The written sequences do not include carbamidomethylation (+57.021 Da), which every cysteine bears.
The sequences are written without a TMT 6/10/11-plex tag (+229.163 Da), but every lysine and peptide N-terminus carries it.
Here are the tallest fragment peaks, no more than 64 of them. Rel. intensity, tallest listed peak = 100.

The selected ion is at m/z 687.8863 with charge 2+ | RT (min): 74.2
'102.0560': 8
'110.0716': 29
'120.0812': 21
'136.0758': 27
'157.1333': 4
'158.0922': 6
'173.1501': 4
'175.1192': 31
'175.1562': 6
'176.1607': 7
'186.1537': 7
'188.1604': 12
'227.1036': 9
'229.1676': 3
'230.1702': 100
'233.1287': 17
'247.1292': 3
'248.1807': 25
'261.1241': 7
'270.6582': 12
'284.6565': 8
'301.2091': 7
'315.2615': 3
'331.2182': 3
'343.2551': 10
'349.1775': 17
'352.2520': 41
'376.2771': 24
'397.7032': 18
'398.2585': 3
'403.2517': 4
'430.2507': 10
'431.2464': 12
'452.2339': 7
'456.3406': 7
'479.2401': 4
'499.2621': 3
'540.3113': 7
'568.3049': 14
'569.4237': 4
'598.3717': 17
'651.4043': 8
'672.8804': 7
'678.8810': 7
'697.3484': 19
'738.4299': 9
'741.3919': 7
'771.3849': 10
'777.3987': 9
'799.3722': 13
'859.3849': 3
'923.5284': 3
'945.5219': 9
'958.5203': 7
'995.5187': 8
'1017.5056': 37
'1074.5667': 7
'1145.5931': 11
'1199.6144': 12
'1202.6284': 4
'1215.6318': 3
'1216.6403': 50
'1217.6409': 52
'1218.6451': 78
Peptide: AEFAEISK and a sodium ion in place of a proton (+21.982 Da), position not fixed by the fragments (0.35)
Measured neutral mass: 1373.758 Da
Interpreted peaks: y1 +K (376.2771) | y6 (945.5219) | y7 +E (1074.5667) | b1 +A (301.2091) | b2 +E (430.2507) | b5 +FAE[Cation:Na] (799.3722) | a5 (771.3849) | p-H2O^2+ (678.8810) | imm E (102.0560) | imm F (120.0812) | cleaved tag (230.1702)

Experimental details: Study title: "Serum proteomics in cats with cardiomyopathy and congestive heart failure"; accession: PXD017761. Species sampled: Felis catus. Conditions of this sample: material: serum. The enzyme used for digestion was trypsin. Instrument | Q Exactive.